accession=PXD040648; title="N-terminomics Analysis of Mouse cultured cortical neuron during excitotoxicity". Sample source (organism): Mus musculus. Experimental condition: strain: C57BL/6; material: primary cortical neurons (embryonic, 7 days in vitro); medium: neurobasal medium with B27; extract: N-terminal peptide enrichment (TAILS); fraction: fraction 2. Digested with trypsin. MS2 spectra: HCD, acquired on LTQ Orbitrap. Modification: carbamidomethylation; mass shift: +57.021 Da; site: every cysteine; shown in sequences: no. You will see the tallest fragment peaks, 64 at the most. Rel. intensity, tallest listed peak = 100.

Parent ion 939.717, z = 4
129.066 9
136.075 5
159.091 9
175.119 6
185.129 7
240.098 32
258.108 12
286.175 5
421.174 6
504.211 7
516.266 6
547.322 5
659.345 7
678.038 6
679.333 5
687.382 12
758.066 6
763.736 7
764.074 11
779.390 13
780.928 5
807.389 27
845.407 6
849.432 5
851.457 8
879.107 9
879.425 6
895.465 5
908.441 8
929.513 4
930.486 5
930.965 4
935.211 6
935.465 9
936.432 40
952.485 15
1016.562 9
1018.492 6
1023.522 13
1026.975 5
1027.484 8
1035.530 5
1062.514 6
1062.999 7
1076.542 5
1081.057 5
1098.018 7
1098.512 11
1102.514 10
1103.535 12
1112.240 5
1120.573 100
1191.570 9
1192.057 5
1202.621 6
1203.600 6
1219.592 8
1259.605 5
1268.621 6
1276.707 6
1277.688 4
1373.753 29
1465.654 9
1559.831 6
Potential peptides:
1. (me2)-SQYTEK(me2)EPSVM(ox)DQESSK(me2)AAWPK(me2)PAGGYQTITGR [low]
Assignments: y_11 (1120.573); int QE-18 (240.098); y_13 (1373.753); y_9 (952.485); y_10 (1023.522); y_11-17 (1103.535); int QE (258.108); y_13(2+) (687.382); y_21(3+) iso1 (764.074); b_24(3+) (935.465); immonium W (159.091); y_19(2+) (1016.562); int AG (129.066); y_16(2+) (851.457); y_21(3+) (763.736); precursor-18(4+) (935.211); b_22(3+) (879.425); int TEK(me2)E (516.266); y_1 (175.119); y_14 (1559.831); y_19(3+) (678.038); y_22(2+) (1202.621); y_12 (1276.707); y_20(2+) (1081.057); y_5 (547.322); immonium Y (136.075); y_8 (895.465); b_20(2+) (1192.057); int EK(me2) (286.175); y_17(2+) (929.513)